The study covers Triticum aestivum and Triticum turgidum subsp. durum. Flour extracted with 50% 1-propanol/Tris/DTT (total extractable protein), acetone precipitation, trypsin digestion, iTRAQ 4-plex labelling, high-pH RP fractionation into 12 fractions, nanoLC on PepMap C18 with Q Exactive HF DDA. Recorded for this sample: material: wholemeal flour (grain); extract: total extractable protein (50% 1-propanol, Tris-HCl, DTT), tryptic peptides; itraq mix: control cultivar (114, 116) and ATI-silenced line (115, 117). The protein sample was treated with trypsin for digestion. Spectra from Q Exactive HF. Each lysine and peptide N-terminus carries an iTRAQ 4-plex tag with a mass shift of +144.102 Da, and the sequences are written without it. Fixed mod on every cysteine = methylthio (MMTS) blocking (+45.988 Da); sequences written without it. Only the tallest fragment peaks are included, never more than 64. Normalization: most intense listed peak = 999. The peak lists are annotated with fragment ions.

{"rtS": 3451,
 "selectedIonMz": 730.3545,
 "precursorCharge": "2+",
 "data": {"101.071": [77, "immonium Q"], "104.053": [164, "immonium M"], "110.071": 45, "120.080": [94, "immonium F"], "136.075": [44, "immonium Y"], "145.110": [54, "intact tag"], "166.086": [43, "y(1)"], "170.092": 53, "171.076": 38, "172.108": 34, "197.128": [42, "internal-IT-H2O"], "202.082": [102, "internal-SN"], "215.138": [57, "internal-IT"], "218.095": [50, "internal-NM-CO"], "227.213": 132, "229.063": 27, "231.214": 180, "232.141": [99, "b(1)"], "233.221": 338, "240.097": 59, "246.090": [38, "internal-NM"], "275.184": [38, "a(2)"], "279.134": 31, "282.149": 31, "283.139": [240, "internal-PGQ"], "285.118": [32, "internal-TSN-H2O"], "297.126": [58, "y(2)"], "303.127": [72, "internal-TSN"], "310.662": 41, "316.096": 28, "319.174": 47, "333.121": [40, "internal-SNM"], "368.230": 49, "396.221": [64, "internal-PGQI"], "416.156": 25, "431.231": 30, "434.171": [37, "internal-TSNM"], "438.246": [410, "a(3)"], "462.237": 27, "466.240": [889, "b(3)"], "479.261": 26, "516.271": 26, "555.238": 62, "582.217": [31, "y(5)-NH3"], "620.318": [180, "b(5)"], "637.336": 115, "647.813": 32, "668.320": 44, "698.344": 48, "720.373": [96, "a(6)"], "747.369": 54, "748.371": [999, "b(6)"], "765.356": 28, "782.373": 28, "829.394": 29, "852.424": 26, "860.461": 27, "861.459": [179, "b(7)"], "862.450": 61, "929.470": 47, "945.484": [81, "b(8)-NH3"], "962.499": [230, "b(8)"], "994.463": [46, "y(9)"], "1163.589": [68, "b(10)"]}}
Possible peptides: {"SAYPGQITSNMF": "near certain, 99%"}
Modified residues: only the fixed ones
Elemental formula: C62[13C]3H98N15[15N]O20S
Calculated mass: 1458.6935 Da
Cleavages seen: 8 of 11
Source protein: Serine protease 1 (PRSS1, P00760)
Location: 173-184
Neutral mass: 1458.694 Da
Cleavage: one end was not made by the enzyme